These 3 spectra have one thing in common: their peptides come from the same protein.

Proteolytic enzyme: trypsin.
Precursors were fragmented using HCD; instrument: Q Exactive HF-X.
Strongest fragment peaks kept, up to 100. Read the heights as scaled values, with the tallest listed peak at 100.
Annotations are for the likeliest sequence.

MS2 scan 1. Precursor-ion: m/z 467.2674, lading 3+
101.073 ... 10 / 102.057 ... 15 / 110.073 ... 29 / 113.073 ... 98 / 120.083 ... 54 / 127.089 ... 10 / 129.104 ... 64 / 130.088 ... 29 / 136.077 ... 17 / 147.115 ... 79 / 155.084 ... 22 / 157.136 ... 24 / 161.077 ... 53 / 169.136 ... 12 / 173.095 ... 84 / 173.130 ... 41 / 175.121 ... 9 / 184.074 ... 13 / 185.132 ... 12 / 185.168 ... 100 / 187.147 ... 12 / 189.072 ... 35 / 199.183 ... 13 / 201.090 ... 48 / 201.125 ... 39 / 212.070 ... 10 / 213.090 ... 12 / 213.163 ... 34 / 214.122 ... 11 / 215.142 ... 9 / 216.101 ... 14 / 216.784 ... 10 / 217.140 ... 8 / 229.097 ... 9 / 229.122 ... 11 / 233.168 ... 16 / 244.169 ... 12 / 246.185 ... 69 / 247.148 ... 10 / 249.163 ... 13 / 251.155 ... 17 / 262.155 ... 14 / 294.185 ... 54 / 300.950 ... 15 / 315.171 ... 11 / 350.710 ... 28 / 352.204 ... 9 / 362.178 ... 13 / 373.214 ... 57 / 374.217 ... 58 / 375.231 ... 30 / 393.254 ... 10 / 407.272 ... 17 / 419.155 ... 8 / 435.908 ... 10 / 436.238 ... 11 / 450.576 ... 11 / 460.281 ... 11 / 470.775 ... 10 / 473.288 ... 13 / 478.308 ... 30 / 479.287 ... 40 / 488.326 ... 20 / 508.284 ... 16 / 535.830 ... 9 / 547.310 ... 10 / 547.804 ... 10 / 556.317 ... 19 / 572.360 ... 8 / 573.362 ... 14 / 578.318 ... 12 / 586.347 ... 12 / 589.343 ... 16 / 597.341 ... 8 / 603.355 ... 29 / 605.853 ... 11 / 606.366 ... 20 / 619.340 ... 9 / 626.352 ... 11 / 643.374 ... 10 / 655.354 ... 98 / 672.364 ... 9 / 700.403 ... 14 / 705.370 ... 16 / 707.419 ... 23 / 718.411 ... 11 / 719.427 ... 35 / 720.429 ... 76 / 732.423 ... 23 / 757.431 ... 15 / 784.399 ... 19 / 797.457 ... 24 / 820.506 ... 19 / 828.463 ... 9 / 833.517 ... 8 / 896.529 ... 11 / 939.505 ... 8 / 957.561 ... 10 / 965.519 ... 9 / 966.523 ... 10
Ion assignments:
ion	m/z
y1	147.115
y2	294.185
y3	407.272
y4	478.308
y5	606.366
y6	707.419
y7	820.506
y8	957.561
y8 2+	479.287
y9 2+	535.830
y10 2+	586.347
y11 2+	643.374
b2	229.097
y1-H2O	129.104
y1-NH3	130.088
y5-NH3	589.343
y8-NH3 2+	470.775
b2-NH3	212.070
precursor 2+	700.403
TIH internal	352.204
immonium Q	101.073
immonium H	110.073
immonium F	120.083
Putative peptide: NNTIHLTQALFK
How sure: very high

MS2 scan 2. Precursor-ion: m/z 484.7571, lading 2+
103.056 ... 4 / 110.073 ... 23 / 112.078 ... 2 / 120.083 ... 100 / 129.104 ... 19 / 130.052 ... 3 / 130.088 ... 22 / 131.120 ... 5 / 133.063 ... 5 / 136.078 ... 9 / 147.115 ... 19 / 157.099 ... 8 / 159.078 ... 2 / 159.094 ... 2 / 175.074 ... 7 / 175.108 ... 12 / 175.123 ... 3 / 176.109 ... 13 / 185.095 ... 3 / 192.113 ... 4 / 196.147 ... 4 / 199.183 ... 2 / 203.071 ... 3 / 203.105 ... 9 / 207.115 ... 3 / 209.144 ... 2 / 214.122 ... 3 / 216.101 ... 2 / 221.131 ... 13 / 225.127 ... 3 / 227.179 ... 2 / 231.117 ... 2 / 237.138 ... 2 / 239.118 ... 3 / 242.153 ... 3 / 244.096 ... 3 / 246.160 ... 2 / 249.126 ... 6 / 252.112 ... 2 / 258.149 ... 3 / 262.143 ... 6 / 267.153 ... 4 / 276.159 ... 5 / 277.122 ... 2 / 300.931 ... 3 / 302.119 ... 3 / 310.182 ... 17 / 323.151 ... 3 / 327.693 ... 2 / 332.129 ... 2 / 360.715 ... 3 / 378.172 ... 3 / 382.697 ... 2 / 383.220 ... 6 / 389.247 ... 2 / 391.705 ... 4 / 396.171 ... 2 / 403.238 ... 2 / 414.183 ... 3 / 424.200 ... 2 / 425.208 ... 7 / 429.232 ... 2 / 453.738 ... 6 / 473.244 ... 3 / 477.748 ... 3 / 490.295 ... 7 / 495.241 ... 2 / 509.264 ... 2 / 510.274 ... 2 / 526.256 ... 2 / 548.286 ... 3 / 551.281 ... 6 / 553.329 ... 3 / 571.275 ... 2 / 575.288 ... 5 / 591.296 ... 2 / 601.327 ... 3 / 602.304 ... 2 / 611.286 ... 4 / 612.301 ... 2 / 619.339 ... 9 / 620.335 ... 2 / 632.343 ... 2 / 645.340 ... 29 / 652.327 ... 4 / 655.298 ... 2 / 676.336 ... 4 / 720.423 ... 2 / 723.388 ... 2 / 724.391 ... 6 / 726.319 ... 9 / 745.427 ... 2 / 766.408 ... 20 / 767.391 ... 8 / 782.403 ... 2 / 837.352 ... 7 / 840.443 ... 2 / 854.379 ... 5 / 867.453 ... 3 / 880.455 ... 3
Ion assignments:
ion	m/z
y1	147.115
y2	276.159
y3	389.247
y4	490.295
y5	619.339
y6	766.408
y7	867.453
b2	203.105
y1-H2O	129.104
y1-NH3	130.088
y2-H2O	258.149
y4-NH3 2+	237.138
y5-H2O	601.327
b2-H2O	185.095
a2	175.108
TFE internal	378.172
immonium F	120.083
Putative peptide: TTFETLEK
How sure: very high
Probable co-eluting peptide: IQDWYDK (2+), giving b2 242.153, y2 262.143, y3 425.208, y4 611.286, y5 726.319, y6 854.379

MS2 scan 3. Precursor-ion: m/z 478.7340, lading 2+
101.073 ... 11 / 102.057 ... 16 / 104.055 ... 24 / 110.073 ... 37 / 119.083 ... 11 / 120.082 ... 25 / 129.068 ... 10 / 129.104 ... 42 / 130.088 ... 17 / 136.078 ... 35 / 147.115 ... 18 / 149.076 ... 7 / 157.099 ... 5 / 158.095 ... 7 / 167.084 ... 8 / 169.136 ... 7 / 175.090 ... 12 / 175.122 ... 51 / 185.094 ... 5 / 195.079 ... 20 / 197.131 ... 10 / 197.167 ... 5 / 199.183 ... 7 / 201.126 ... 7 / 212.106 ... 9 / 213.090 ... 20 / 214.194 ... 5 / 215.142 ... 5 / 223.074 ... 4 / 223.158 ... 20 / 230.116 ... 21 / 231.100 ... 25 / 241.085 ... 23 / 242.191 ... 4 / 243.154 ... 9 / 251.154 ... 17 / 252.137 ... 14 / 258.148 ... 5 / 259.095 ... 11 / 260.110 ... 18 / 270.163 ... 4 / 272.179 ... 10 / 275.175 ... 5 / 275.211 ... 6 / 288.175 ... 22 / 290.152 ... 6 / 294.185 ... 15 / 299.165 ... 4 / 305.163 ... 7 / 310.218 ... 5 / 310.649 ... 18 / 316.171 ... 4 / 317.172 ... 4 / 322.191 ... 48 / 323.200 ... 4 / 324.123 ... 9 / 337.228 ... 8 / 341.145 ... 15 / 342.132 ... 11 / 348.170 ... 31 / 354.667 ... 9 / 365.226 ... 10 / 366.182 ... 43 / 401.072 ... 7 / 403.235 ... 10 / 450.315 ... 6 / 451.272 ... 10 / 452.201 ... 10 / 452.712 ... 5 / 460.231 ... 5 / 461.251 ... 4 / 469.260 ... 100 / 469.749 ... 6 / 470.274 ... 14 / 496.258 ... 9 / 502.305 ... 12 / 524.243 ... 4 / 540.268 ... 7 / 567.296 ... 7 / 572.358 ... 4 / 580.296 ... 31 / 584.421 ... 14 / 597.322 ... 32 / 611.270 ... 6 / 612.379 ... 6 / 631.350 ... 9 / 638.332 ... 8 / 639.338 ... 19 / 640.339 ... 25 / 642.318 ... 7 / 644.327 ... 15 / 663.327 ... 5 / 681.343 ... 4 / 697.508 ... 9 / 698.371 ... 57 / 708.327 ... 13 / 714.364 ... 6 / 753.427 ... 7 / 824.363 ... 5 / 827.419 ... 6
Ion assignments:
ion	m/z
y1	175.122
y2	322.191
y3	469.260
y4	597.322
y4 2+	299.165
y5	698.371
y6	827.419
b2	259.095
y1-NH3	158.095
y2-NH3	305.163
y4-NH3	580.296
y5-NH3	681.343
b2-H2O	241.085
b3-H2O	342.132
a1	102.057
a2	231.100
immonium Q	101.073
immonium F	120.082
Putative peptide: EETQFFR
How sure: very high
Probable co-eluting peptide: KDEPTAYEVLDR (3+), giving y2 290.152, y3 403.235, y4 502.305, y5 631.350, b6 642.318

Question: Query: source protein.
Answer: 5-bromo-4-chloroindolyl phosphate hydrolysis family protein (RAK27_16025, A0AAW9JTI7, Carnobacterium maltaromaticum).

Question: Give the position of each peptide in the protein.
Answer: EETQFFR (92-98), NNTIHLTQALFK (128-139), TTFETLEK (181-188).

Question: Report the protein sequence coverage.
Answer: Out of 236 residues, 27; that is 11%.